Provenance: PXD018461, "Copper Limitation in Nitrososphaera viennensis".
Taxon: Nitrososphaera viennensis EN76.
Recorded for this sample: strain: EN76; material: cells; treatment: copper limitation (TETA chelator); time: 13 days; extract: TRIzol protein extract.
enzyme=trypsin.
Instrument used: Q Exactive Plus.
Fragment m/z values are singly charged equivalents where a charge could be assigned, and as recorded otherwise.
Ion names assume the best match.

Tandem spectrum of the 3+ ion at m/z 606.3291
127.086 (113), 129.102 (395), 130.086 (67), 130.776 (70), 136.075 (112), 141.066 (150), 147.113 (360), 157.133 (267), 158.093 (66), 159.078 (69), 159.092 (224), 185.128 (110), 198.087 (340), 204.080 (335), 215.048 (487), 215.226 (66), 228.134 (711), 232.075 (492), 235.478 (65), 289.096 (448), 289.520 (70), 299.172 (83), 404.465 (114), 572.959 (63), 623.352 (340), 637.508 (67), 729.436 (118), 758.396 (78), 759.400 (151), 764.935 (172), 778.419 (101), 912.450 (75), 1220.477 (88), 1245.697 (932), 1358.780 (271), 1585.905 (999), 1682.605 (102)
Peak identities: 147.11: y1; 1245.70: y10; 623.35: y10++; 1358.78: y11; 1585.91: y14; 232.08: b2; 289.10: b3; 129.10: y1-H2O; 130.09: y1-NH3; 204.08: a2; 228.13: int LN
Suggested sequence: AC[+57.0215]GAVIPKDRLNEFVK
Probability: 0.90
Modified residues: carbamidomethylation on C2 | Formula: C80H133N23O23S | Calculated monoisotopic mass: 1815.9665 Da | Precursor error: -0.6 ppm | Bonds covered: 5 of 15 | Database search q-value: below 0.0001 | Protein's organism: Nitrososphaera viennensis | Precursor neutral mass: 1815.965 Da | Residues whose order the peaks leave open: A1-C2, A4-V5, P7-V15